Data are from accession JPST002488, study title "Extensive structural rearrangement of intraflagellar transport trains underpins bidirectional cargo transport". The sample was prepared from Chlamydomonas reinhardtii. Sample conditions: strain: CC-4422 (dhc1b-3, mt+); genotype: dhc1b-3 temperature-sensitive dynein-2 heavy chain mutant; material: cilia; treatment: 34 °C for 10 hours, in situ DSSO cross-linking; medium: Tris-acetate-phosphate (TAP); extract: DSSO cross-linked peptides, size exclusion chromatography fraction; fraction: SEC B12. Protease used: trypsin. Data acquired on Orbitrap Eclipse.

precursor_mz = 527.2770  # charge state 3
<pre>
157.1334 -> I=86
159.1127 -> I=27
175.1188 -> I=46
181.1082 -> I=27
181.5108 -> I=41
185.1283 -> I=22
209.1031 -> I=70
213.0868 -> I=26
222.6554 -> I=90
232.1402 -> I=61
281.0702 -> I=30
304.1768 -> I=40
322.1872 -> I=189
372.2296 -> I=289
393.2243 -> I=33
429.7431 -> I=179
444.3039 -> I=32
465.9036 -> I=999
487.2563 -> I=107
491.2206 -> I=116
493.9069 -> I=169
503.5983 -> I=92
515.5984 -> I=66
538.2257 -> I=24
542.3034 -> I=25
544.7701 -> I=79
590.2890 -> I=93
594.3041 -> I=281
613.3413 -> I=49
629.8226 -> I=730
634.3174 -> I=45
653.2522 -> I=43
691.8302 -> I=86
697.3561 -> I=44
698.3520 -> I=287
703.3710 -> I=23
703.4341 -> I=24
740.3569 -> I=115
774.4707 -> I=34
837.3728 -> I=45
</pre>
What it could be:
1. ALHAVDDDLADRLR (0.99)
PTMs: none
Molecular formula: C66H110N22O23
Error: -1.4 ppm
Share of listed intensity explained: 78%
Bonds covered: 10 of 13
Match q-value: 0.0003
Source protein: FAD-binding domain-containing protein (CHLRE_02g096250v5, A0A2K3E1Z1)
Taxon: Chlamydomonas reinhardtii
Neutral mass: 1578.809 Da
Order taken from the database: L9-D11, R12-L13
Ions assigned:
157.1334,a(2)
175.1188,y(1)
181.1082,internal HA-28
185.1283,b(2)
209.1031,internal HA
222.6554,y(3)^2
304.1768,b(3)-18
322.1872,b(3)
372.2296,y(6)^2
393.2243,b(4)
429.7431,y(7)^2
444.3039,y(3)
465.9036,y(12)^3
487.2563,y(8)^2
503.5983,y(13)^3
542.3034,y(4)-17
544.7701,y(9)^2
594.3041,y(10)^2
613.3413,y(5)-17
629.8226,y(11)^2
698.3520,y(12)^2
837.3728,b(8)